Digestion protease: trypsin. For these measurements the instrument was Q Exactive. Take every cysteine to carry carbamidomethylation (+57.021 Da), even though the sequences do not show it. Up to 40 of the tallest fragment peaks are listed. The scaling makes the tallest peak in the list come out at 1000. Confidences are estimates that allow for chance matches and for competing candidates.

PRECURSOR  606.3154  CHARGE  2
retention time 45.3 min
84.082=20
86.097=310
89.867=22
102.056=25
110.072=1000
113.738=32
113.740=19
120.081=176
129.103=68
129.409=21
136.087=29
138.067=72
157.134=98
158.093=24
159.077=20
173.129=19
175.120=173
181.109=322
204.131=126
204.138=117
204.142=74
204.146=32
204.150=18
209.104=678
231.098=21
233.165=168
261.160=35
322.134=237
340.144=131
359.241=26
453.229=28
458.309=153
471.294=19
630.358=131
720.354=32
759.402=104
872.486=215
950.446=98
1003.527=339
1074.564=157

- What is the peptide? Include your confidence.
  HAMIEGDVIAR
Match probability: 99%

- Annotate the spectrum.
  110.072 (Imm-H), 209.104 (b2), 1003.527 (y9), 181.109 (a2), 86.097 (Imm-L/I), 322.134 (b3-18), 872.486 (y8), 175.120 (y1), 1074.564 (y10), 458.309 (y4), 630.358 (y6), 340.144 (b3), 759.402 (y7), 453.229 (b4), 359.241 (y3), 102.056 (Imm-E), 158.093 (y1-17)

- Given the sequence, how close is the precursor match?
  The computed m/z is 606.3137; the error is therefore +2.8 ppm.

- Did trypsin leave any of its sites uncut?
  No.